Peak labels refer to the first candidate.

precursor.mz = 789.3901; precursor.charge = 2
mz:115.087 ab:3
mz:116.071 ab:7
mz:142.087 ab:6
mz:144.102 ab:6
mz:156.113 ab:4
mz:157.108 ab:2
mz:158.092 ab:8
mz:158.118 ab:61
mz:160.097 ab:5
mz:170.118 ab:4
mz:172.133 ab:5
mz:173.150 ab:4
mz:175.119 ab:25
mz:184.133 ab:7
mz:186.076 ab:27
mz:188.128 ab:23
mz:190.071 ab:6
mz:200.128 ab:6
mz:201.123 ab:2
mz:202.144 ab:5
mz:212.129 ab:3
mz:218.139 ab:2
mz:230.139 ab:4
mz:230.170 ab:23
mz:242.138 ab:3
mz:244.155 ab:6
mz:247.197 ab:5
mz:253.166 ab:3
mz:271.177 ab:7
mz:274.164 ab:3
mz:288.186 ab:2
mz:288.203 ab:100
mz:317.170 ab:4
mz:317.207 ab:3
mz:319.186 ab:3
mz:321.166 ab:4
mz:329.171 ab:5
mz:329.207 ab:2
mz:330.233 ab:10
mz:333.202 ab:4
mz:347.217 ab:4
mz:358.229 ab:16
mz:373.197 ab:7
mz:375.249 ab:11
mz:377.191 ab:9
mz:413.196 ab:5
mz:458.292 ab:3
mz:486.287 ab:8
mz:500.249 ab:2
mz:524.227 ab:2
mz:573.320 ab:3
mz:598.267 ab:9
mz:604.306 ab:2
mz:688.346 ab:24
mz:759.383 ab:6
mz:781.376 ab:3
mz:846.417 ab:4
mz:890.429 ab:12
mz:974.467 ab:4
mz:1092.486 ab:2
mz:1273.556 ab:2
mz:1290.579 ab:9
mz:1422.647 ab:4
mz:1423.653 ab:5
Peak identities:
ion	m/z
y2	288.203
y1	175.119
b4	688.346
cleaved tag	230.170
b1	358.229
y9	890.429
a1	330.233
b11	1290.579
b2	486.287
y1-NH3	158.092
y2-NH3	271.177
b5	759.383
b7	974.467
b6	846.417
a2	458.292
b3	573.320
y6	604.306
b11-NH3	1273.556
y1-H2O	157.108
y11	1092.486
What it could be:
1. [TMT6plex]-QQSDASQGSGDLR - 99%
Mods: a TMT 6/10/11-plex tag on the N-terminus
Molecular formula: C59[13C]4H105N20[15N]O26
Theoretical neutral mass: 1576.7644 Da
Error: +0.8 ppm
Share of listed intensity explained: 48%
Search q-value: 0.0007
Order taken from the database: G8-D11

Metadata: Sample source (organism): Mus musculus. Experimental condition: strain: C57BL/6 background; material: tibialis anterior muscle; health: mixed: healthy and Duchenne muscular dystrophy models; time: 16 weeks of age; multiplexed genotypes: wild type, mdx, mdx52 (3 mice each); fraction: IEF fraction 19. The proteins had been digested by trypsin. MS instrument: Q Exactive | fragmentation: HCD.